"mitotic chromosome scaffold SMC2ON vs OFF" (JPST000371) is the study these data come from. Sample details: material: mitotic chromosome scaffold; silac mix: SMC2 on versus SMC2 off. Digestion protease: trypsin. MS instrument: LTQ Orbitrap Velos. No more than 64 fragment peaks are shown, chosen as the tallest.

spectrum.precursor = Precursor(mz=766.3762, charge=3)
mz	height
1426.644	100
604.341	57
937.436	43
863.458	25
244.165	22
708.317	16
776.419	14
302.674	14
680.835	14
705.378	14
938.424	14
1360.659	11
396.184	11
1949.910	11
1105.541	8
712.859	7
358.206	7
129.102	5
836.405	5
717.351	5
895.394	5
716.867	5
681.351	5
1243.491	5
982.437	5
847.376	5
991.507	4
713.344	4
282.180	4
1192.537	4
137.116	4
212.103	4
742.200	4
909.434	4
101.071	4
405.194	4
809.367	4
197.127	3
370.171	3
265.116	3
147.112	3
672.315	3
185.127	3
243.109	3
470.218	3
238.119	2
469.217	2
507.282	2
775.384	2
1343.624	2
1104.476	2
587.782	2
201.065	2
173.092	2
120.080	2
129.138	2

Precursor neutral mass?
M = (m/z − 1.00728) × 3 = 2296.107 Da.

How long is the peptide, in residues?
24 residues.

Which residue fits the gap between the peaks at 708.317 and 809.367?
The step is 101.050; threonine (T) has residue mass 101.048 and matches it.

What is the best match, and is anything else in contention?
DR(+10)PSGGGATQPSANQSATPGPAPR(+10)
Probability: 0.99

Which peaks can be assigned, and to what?
185.127 [y1] | 265.116 [b2-NH3] | 282.180 [y2] | 302.674 [y6++] | 396.184 [b9-H2O++] | 405.194 [b9++] | 469.217 [b10++] | 507.282 [y5] | 587.782 [b13-H2O++] | 604.341 [y6] | 672.315 [y14-NH3++] | 680.835 [y14++] | 705.378 [y7] | 708.317 [b8] | 776.419 [y8] | 809.367 [b9] | 847.376 [b18++] | 863.458 [y9] | 909.434 [a10] | 937.436 [b10] | 991.507 [y10] | 1104.476 [b12-NH3] | 1105.541 [y11] | 1192.537 [b13] | 1343.624 [y14-NH3] | 1360.659 [y14]

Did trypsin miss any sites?
Count: 0.

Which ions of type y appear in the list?
y1, y2, y5, y6, y7, y8, y9, y10, y11 and y14.